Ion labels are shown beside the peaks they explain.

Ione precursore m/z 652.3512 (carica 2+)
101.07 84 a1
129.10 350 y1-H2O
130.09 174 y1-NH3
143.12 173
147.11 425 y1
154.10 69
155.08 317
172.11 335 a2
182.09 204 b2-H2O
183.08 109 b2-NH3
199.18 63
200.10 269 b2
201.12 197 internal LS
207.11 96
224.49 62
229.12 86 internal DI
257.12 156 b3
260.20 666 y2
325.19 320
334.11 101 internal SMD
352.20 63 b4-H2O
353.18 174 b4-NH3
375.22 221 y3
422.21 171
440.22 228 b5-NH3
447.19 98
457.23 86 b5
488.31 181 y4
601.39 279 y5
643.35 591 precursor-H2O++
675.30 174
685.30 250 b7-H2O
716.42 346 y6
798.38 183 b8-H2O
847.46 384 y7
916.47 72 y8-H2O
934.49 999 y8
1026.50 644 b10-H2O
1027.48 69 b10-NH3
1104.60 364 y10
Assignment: QAGLSMDILDIK (confident, 99%)
Calculated monoisotopic mass: 1302.6853 Da
Bonds covered: 10 of 11
Protein: Uncharacterized protein (ANN_09913, A0ABQ8TQM0)
Organism: Periplaneta americana
Order not fixed by the main ion series: Q1-A2

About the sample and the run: Sample source (organism): Periplaneta americana. Conditions of this sample: material: brain tissue; treatment: commercial pesticide (Laxman Rekha). Digestion: trypsin. Fragmentation was carried out by HCD, with Q Exactive as the instrument.